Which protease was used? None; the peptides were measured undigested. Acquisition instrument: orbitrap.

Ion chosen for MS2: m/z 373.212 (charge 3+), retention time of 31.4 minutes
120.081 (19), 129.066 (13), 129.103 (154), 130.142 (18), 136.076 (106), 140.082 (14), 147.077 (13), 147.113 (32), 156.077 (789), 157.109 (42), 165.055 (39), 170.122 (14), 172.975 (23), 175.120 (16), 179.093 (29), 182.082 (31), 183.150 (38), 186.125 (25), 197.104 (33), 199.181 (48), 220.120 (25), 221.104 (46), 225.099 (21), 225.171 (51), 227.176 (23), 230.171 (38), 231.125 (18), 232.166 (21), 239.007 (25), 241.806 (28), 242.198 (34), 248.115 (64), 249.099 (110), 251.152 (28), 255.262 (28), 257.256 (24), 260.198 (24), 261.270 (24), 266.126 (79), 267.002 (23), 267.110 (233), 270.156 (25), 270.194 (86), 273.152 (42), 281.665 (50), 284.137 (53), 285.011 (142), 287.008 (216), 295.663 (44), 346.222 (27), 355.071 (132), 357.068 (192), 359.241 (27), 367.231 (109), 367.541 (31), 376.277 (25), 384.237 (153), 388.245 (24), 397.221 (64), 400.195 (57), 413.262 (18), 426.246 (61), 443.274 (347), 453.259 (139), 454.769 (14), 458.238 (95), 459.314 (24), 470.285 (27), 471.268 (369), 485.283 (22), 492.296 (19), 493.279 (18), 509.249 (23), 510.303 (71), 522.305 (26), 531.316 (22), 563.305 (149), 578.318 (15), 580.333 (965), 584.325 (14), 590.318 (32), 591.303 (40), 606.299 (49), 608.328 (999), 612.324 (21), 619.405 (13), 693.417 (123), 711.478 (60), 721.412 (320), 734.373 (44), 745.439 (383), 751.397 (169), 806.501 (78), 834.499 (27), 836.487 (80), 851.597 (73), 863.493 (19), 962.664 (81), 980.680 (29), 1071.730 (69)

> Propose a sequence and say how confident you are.
1. RLNSHLIQH | 0.99

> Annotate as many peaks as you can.
y1 156.077
a2 242.198
y2-H2O 266.126
y2-NH3 267.110
b2 270.194
y2 284.137
b5-H2O(2+) 295.663
p-NH3(3+) 367.541
b3 384.237
y3 397.221
a4 443.274
b4-H2O 453.259
b4 471.268
y4-H2O 492.296
y4-NH3 493.279
y4 510.303
a5 580.333
b5-H2O 590.318
b5-NH3 591.303
b5 608.328
a6 693.417
b6 721.412
a7 806.501
b7 834.499

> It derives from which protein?
Zinc finger protein 655 (ZNF655, Q8N720), residues 390 to 398.

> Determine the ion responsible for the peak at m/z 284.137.
The peak at m/z 284.137 is the ion y2, which here means the last 2 residues (QH), charge 1+.

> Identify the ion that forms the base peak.
At m/z 608.328 the ion is b5, which denotes the first 5 residues (RLNSH), charge 1+.

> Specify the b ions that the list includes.
b2, b3, b4, b5, b6 and b7.